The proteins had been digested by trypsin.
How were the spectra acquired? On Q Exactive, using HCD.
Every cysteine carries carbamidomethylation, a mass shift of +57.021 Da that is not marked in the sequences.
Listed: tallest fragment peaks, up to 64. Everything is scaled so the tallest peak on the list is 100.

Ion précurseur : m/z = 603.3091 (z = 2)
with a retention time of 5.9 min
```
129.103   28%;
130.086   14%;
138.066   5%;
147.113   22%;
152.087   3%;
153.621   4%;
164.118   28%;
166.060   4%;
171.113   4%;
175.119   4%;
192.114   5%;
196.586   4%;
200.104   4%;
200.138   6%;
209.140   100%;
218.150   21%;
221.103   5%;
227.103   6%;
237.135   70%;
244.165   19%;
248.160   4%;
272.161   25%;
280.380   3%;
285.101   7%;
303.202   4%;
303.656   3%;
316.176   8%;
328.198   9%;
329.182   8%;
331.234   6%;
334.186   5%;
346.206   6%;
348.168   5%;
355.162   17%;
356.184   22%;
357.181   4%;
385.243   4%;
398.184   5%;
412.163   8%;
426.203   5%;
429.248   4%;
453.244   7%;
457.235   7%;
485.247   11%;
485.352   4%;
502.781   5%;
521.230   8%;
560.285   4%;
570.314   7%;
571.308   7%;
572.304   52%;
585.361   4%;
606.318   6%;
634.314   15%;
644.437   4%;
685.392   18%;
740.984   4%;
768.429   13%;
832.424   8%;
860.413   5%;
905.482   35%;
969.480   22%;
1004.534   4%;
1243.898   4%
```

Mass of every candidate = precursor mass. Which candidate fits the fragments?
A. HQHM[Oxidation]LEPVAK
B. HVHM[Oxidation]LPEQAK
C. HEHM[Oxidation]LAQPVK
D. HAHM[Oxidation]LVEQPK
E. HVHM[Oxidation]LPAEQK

Pick B, HVHM[Oxidation]LPEQAK.

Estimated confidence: secure
Interpreted peaks:
129.103 → y1-H2O
130.086 → y1-NH3
147.113 → y1
200.104 → int QA
200.138 → y2-H2O
209.140 → a2
218.150 → y2
227.103 → int PE
237.135 → b2
285.101 → int HM[Oxidation]
328.198 → y3-H2O
329.182 → y3-NH3
346.206 → y3
355.162 → int PEQ
356.184 → b3-H2O
357.181 → b6-H2O++
398.184 → int HM[Oxidation]L
453.244 → y8-CH4SO++
485.247 → y8++
521.230 → b4
570.314 → b5-CH4SO
571.308 → p-CH4SO++
572.304 → y5
606.318 → a5
634.314 → b5
685.392 → y6
768.429 → y7-CH4SO
832.424 → y7
860.413 → b7
905.482 → y8-CH4SO
969.480 → y8